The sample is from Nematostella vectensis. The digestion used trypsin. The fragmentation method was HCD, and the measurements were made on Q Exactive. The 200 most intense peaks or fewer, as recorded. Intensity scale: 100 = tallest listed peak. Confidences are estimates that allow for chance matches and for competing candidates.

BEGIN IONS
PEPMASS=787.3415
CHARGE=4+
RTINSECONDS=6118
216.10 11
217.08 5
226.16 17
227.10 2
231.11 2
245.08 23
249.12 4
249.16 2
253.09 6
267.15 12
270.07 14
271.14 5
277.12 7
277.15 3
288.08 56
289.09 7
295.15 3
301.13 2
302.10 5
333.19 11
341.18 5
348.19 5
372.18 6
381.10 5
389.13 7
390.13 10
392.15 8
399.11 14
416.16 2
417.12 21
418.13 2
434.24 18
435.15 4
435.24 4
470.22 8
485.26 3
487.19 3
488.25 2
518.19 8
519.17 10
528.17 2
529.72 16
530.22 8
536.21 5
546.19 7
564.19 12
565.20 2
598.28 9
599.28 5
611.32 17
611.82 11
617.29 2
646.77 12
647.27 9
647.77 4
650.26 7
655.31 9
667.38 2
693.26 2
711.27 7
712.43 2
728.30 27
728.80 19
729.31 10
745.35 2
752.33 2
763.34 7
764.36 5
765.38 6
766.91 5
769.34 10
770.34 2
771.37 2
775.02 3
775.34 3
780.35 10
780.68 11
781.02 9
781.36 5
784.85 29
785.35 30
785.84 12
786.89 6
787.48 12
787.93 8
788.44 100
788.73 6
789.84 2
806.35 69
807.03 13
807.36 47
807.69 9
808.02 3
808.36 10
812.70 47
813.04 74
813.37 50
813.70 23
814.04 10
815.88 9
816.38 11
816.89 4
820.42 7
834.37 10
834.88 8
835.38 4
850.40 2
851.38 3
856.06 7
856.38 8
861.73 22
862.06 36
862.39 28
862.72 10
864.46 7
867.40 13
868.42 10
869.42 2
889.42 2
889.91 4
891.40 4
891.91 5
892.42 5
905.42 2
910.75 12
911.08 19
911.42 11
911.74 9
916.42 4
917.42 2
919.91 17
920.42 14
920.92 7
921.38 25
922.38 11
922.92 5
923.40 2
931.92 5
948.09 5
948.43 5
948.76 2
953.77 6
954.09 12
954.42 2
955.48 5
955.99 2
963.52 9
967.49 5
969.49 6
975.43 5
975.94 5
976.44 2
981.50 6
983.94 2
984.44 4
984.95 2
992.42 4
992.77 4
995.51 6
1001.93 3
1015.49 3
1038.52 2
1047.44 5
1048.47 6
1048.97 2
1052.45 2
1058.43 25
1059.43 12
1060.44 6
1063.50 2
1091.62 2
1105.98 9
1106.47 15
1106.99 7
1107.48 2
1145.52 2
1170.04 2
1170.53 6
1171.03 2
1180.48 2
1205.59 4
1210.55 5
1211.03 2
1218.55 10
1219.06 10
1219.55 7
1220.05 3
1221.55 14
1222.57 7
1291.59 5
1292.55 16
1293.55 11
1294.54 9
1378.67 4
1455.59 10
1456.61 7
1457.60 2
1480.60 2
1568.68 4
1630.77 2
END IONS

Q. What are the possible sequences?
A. DGDEFFPKDEQGNVLYAYHDPC(+57.02)DTWK
Estimated confidence: 0.99

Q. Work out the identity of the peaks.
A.
217.08	internal DT
226.16	internal PK
245.08	internal DE
249.12	internal EF-CO
253.09	internal HD
267.15	internal FF-CO
270.07	b3-H2O
271.14	internal GNV
277.12	internal EF
288.08	b3
289.09	b3 isotope
295.15	internal FF
301.13	internal YH
302.10	internal GDE
333.19	y2
341.18	internal PKD
348.19	internal LYA
389.13	a4
392.15	internal DEF
399.11	b4-H2O
416.16	internal YHD
417.12	b4
418.13	b4 isotope
434.24	y3
435.24	y3 isotope
470.22	internal PKDE
487.19	internal AYHD
529.72	y8^2+
530.22	y8^2+ isotope
546.19	b5-H2O
564.19	b5
565.20	b5 isotope
598.28	internal PKDEQ
599.28	internal PKDEQ isotope
646.77	y10^2+
647.27	y10^2+ isotope
647.77	y10^2+ 2nd isotope
655.31	internal PKDEQG
693.26	b6-H2O
711.27	b6
728.30	y11^2+
728.80	y11^2+ isotope
729.31	y11^2+ 2nd isotope
780.35	y19^3+
780.68	y19^3+ isotope
781.02	y19^3+ 2nd isotope
784.85	y12^2+
785.35	y12^2+ isotope
785.84	y12^2+ 2nd isotope
789.84	b14^2+
806.35	y6
807.36	y6 isotope
808.36	y6 2nd isotope
812.70	y20^3+
813.04	y20^3+ isotope
813.37	y20^3+ 2nd isotope
813.70	y20^3+ 3rd isotope
834.37	y13^2+
861.73	y21^3+
862.06	y21^3+ isotope
862.39	y21^3+ 2nd isotope
862.72	y21^3+ 3rd isotope
891.40	y14^2+
910.75	y22^3+
911.08	y22^3+ isotope
911.42	y22^3+ 2nd isotope
911.74	y22^3+ 3rd isotope
919.91	y15^2+
920.42	y15^2+ isotope
920.92	y15^2+ 2nd isotope
921.38	y7
922.38	y7 isotope
953.77	y23^3+
954.09	y23^3+ isotope
954.42	y23^3+ 2nd isotope
975.43	y16-NH3^2+
983.94	y16^2+
984.44	y16^2+ isotope
984.95	y16^2+ 2nd isotope
1048.47	y17^2+
1048.97	y17^2+ isotope
1058.43	y8
1059.43	y8 isotope
1060.44	y8 2nd isotope
1105.98	y18^2+
1170.04	y19^2+
1170.53	y19^2+ isotope
1171.03	y19^2+ 2nd isotope
1180.48	b10
1211.03	b21-NH3^2+
1218.55	y20^2+
1219.06	y20^2+ isotope
1219.55	y20^2+ 2nd isotope
1220.05	y20^2+ 3rd isotope
1292.55	y10
1293.55	y10 isotope
1455.59	y11
1568.68	y12